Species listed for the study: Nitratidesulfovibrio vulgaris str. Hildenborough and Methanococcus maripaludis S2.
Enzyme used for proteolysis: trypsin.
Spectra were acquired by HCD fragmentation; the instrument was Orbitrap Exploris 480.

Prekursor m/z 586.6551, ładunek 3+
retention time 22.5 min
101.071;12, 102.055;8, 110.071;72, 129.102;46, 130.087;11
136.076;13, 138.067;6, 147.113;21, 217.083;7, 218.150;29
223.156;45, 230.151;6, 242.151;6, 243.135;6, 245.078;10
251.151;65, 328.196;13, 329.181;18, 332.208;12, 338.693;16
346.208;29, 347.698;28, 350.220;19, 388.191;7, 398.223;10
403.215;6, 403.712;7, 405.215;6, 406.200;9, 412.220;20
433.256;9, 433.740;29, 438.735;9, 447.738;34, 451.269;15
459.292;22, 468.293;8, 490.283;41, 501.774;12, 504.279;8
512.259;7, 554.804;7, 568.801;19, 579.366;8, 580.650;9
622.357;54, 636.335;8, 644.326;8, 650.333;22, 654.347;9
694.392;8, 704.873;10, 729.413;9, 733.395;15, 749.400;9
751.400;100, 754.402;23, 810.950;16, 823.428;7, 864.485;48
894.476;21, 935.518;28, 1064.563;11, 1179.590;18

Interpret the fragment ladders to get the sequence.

Since the precursor at m/z 586.6551 has charge 3+, its neutral mass is 1756.943 Da.

y series, C-terminal end first, starting from the mass of water plus a proton (19.018):
y1 147.113: +128.095 = K
y2 218.150: +71.037 = A
y3 346.208: +128.058 = Q
y4 459.292: +113.084 = L/I
y5 622.357: +163.065 = Y
y6 751.400: +129.043 = E
y7 864.485: +113.085 = L/I
y8 935.518: +71.033 = A
y9 1064.563: +129.045 = E
y10 1179.590: +115.027 = D
From: last y ion; to: whole peptide (MH+); difference: 578.36 = unidentified residues

b series, reading in from the N-terminus, initial value a proton (1.007):
b2 251.151: +250.144 = maybe H + L/I; order not shown
b3 350.220: +99.069 = V
b4 451.269: +101.049 = T
b5 579.366: +128.097 = K
b6 694.392: +115.026 = D
b7 823.428: +129.036 = E
b8 894.476: +71.048 = A

These steps get as far as <gap 250.144>VTKDEALEYLQAK, leaving the gaps open. L is written for L/I.

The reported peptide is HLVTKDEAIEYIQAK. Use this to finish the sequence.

250.144 Da is HL, whose residues add up to 250.143.
The peptide's calculated mass is 1756.936 Da.

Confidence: confident, 99%
Annotation: 751.40 is y6+, 110.07 is Imm-H, 251.15 is b2+, 622.36 is y5+, 864.49 is y7+, 129.10 is y1-H2O+, 223.16 is a2+, 447.74 is b8++, 346.21 is y3+, 218.15 is y2+, 935.52 is y8+, 347.70 is b6++, 754.40 is y13++, 459.29 is y4+, 650.33 is b11++, 894.48 is b8+, 147.11 is y1+, 412.22 is b7++, 568.80 is b10++, 350.22 is b3+, 329.18 is y3-NH3+, 1179.59 is y10+, 338.69 is b6-H2O++, 810.95 is y14++, 451.27 is b4+, 733.40 is y6-H2O+, 328.20 is y3-H2O+, 136.08 is Imm-Y, 332.21 is b3-H2O+, 101.07 is Imm-Q, 1064.56 is y9+, 130.09 is y1-NH3+, 704.87 is y12++, 245.08 is int(DE), 438.74 is b8-H2O++, 406.20 is int(IEY), 654.35 is y11++, 433.26 is b4-H2O+, 580.65 is parent-H2O+++, 504.28 is b9++, 694.39 is b6+, 579.37 is b5+, 102.06 is Imm-E, 823.43 is b7+, 217.08 is int(DE-CO), 242.15 is int(IQ), 230.15 is y4++, 403.22 is b7-H2O++, 243.14 is int(IE), 405.22 is int(YIQ)